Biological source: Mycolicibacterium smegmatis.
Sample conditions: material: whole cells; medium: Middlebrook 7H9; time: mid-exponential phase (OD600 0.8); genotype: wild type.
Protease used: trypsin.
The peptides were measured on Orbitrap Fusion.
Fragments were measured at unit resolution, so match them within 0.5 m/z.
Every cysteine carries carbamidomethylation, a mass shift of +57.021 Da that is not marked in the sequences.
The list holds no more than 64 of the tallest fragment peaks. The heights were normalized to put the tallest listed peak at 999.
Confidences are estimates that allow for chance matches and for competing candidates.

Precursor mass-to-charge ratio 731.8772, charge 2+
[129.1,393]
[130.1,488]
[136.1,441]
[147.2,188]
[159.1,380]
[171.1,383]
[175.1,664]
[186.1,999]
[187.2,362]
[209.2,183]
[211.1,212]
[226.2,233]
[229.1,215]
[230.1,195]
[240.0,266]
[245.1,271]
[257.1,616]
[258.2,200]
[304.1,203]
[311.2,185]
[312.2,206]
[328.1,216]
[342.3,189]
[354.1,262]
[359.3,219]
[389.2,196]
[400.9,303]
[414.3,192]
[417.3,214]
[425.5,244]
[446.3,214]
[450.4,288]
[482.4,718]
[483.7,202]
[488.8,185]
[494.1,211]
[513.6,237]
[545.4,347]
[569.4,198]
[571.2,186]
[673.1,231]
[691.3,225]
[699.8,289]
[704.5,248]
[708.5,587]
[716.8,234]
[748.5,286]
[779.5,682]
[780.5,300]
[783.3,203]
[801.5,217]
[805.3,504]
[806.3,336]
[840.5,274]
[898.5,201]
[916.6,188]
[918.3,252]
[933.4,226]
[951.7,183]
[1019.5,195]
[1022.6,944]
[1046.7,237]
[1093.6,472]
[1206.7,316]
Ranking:
- IGVM(ox)LQGGGGYPAAR [90%]
Intensity explained: 21% | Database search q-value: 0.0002
Peak assignments:
- imm. Y, 136.1
- b2, 171.1
- y1, 175.1
- y2-17, 229.1
- a4, 389.2
- y4, 414.3
- b4, 417.3
- y7, 691.3
- y8, 748.5
- y9, 805.3
- y9 M+1, 806.3
- y10, 933.4
- y11, 1046.7